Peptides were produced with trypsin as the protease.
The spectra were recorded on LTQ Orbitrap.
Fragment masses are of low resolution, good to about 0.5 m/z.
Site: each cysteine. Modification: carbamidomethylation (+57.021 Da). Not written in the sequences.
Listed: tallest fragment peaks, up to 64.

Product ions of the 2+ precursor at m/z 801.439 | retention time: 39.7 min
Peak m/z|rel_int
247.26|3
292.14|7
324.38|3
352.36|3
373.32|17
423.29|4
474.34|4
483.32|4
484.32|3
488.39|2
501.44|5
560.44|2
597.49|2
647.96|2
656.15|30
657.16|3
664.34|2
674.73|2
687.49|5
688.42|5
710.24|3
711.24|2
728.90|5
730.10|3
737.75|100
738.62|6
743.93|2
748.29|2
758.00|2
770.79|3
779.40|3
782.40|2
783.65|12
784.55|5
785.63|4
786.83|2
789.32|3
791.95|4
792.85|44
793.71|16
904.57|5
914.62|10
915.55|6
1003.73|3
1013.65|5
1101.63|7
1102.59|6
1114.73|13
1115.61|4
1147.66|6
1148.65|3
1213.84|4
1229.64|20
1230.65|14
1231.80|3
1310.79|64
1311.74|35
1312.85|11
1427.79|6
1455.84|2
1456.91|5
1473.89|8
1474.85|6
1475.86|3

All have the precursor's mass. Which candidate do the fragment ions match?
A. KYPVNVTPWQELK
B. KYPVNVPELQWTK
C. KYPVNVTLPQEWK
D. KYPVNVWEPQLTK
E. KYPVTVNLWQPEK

KYPVTVNLWQPEK, listed as E.

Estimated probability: 0.99
Labelled peaks:
292.14,b2
373.32,y3
483.32,y4-18
488.39,b4
501.44,y4
656.15,y11^2
687.49,y5
688.42,b6
737.75,y12^2
782.40,y6-18
792.85,precursor-18^2
914.62,y7
1013.65,y8
1101.63,b9
1114.73,y9
1115.61,y9 isotope
1213.84,y10
1229.64,b10
1230.65,b10 isotope
1310.79,y11
1311.74,y11 isotope
1427.79,a12
1456.91,y12-17
1473.89,y12
1474.85,y12 isotope